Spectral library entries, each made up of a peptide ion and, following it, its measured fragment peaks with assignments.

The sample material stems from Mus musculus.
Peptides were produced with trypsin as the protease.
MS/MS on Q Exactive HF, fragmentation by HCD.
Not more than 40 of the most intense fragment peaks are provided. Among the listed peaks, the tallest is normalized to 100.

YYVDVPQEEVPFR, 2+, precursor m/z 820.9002
    120.080 (7) <F immonium>
    129.102 (6)
    136.075 (46) <Y immonium>
    147.113 (6)
    175.118 (14) <y1>
    187.108 (10) <internal VD-CO>
    201.123 (7)
    215.102 (10) <internal VD>
    222.135 (5)
    248.160 (6)
    298.141 (8)
    299.138 (58) <a2>
    314.171 (8) <internal VDV>
    316.150 (9)
    327.133 (35) <b2>
    361.217 (12)
    373.207 (15)
    378.165 (22) <internal YVD>
    381.180 (6)
    419.238 (13) <y3>
    459.222 (6)
    484.201 (6) <internal PQEE>
    518.306 (8) <y4>
    541.227 (13) <b4>
    621.328 (7)
    647.349 (6) <y5>
    722.372 (6)
    776.393 (7) <y6>
    789.369 (6)
    798.369 (14)
    811.377 (7)
    862.409 (9)
    1001.502 (100) <y8>
    1010.443 (7)
    1100.567 (13) <y9>
    1139.475 (11)
    1210.581 (5)
    1215.594 (18) <y10>
    1314.678 (15)
    1601.818 (9)
Conf.: 99%

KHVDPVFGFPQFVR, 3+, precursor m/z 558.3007
    120.081 (100) <F immonium>
    129.102 (11)
    130.064 (7)
    136.075 (10)
    141.102 (6)
    147.112 (6)
    155.117 (6)
    169.133 (13) <internal PV-CO>
    175.118 (22) <y1>
    177.101 (6)
    183.112 (6)
    185.164 (54)
    187.143 (7)
    197.127 (6) <internal PV>
    199.180 (10)
    200.139 (27)
    213.159 (47)
    226.118 (13) <internal PQ>
    228.132 (7)
    323.685 (21) <y5++>
    324.694 (7)
    352.160 (6) <internal HVD>
    373.185 (5) <internal FPQ>
    421.254 (12) <y3>
    472.323 (10)
    480.254 (11) <b4>
    549.313 (16) <y4>
    629.337 (6) <y5-NH3>
    642.352 (15)
    646.364 (70) <y5>
    676.378 (9) <b6>
    688.397 (17)
    789.441 (45)
    793.431 (6) <y6>
    850.456 (21) <y7>
    864.461 (6)
    880.466 (14) <b8>
    887.533 (12)
    902.524 (40)
    997.517 (15) <y8>
Conf.: 99%

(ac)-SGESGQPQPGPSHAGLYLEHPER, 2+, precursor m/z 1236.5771
    131.225 (4)
    131.594 (3)
    138.054 (5)
    145.062 (4) <internal SG>
    147.112 (4)
    175.118 (26) <y1>
    187.070 (6) <b2>
    209.614 (4)
    222.779 (12)
    226.118 (16) <internal QP>
    273.120 (5) <internal SGQ>
    304.982 (5)
    316.114 (25) <b3>
    316.152 (4)
    362.011 (5)
    380.191 (4) <internal LEH>
    401.213 (24) <y3>
    403.143 (8) <b4>
    459.183 (5)
    538.271 (24) <y4>
    547.264 (4) <internal PGPSHA>
    752.451 (4)
    778.811 (3)
    780.401 (5) <y6>
    794.449 (100)
    830.409 (31) <y15++>
    942.980 (19) <y17++>
    943.465 (22) <y7>
    1113.566 (7) <y9>
    1184.605 (8) <y10>
    1192.585 (7)
    1193.568 (5)
    1218.556 (6)
    1219.549 (8)
    1291.651 (6)
    1505.741 (6) <y13>
    1562.749 (4) <y14>
    1659.805 (31) <y15>
    1884.920 (13) <y17>
Conf.: 99%

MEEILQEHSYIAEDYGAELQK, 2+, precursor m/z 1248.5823
    120.081 (38)
    129.102 (42) <y1-H2O>
    130.085 (19) <y1-NH3>
    147.112 (43) <y1>
    175.118 (17)
    215.138 (14)
    242.150 (13) <internal LQ>
    258.144 (22) <y2-NH3>
    261.090 (42) <b2>
    275.169 (17) <y2>
    304.963 (48)
    361.218 (20)
    388.255 (31) <y3>
    390.130 (83) <b3>
    458.258 (12)
    503.217 (37) <b4>
    517.301 (15) <y4>
    645.355 (18) <y6>
    808.415 (47) <y7>
    862.406 (17)
    923.450 (15) <y8>
    988.461 (17) <y17-H2O++>
    1010.458 (12) <b8>
    1097.491 (17) <b9>
    1123.527 (67) <y10>
    1126.069 (13)
    1126.549 (18)
    1243.586 (14)
    1244.594 (14)
    1260.560 (19) <b10>
    1350.655 (15)
    1444.681 (15) <b12>
    1486.690 (36) <y13>
    1491.718 (15)
    1601.823 (100)
    1623.747 (21) <y14>
    1688.757 (35) <b14>
    1752.821 (15) <y15>
    1766.868 (12)
    1909.850 (13)
Conf.: 99%